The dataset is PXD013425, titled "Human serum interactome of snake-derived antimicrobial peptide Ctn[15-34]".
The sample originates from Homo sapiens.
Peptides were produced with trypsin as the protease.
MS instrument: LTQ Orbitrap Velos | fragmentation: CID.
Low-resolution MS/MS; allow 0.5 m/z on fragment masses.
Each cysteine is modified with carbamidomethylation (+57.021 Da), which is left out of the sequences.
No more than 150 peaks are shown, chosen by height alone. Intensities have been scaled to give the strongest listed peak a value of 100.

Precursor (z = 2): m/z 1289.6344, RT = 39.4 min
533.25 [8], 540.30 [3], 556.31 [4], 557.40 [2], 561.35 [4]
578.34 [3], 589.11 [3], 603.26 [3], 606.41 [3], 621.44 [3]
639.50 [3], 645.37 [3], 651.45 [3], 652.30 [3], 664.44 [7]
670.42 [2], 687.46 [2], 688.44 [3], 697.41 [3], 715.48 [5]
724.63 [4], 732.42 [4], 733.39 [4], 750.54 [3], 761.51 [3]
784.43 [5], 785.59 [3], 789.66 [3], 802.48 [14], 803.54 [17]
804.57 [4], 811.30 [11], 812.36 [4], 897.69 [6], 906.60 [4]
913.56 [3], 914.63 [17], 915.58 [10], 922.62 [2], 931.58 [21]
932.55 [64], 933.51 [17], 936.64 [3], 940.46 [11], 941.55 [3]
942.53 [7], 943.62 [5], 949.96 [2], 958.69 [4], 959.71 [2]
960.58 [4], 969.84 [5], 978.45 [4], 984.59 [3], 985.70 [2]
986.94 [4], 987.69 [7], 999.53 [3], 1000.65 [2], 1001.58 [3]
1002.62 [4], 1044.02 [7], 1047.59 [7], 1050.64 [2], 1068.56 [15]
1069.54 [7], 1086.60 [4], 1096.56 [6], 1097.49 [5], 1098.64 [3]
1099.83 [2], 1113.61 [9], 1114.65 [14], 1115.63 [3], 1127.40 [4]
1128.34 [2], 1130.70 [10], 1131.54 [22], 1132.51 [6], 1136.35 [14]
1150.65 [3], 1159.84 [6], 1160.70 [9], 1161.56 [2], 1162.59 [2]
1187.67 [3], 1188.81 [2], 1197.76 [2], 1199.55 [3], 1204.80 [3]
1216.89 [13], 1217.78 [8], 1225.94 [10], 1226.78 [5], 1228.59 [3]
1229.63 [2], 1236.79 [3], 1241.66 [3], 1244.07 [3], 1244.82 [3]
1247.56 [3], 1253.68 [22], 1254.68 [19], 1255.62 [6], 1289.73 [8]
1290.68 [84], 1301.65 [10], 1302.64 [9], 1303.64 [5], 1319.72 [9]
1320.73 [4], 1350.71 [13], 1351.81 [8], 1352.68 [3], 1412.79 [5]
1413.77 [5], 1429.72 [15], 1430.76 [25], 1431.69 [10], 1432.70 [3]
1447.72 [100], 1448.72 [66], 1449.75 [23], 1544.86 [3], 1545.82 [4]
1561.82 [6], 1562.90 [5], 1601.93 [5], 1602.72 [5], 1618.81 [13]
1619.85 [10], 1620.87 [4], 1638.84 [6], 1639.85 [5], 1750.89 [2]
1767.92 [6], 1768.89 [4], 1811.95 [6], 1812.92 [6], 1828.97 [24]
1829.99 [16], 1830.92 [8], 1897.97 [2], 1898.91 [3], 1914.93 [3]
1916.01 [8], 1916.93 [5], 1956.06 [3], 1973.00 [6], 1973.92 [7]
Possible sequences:
* FCGQLGSPLGNPPGKKEFMSQGNK (very strong)
Formula: C112H176N32O34S2
Calculated mass: 2577.2468 Da
Precursor error: +2.9 ppm
Explained intensity: 53%
Backbone bonds with an ion: 14 of 23
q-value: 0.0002
From protein: Complement C1r subcomponent (C1R, P00736)
Protein's organism: Homo sapiens
Neutral mass: 2577.254 Da
Residues whose order the peaks leave open: F1-C2, G3-L5, P8-L9, G14-K15, S20-K24
Marked peaks: 533.25 (y5), 578.34 (a5), 606.41 (b5), 645.37 (b6-18), 664.44 (y6), 732.42 (b7-18), 811.30 (y7), 812.36 (y7 iso1), 932.55 (a9), 940.46 (y8), 941.55 (y8 iso1), 942.53 (b9-18), 943.62 (b9-18 iso1), 960.58 (b9), 999.53 (b10-18), 1068.56 (y9), 1069.54 (y9 iso1), 1113.61 (b11-18), 1114.65 (b11-17), 1115.63 (b11-17 iso1), 1131.54 (b11), 1132.51 (b11 iso1), 1136.35 (y22^2), 1228.59 (b12), 1229.63 (b12 iso1), 1253.68 (y11), 1254.68 (y11 iso1), 1350.71 (y12), 1351.81 (y12 iso1), 1429.72 (y13-18), 1430.76 (y13-17), 1431.69 (y13-17 iso1), 1447.72 (y13), 1448.72 (y13 iso1), 1561.82 (y14), 1562.90 (y14 iso1), 1618.81 (y15), 1619.85 (y15 iso1), 1638.84 (b16), 1639.85 (b16 iso1), 1750.89 (b17-17), 1767.92 (b17), 1768.89 (b17 iso1), 1811.95 (y17-17), 1812.92 (y17-17 iso1), 1828.97 (y17), 1829.99 (y17 iso1), 1914.93 (b18), 1916.01 (y18), 1916.93 (y18 iso1), 1973.00 (y19), 1973.92 (y19 iso1)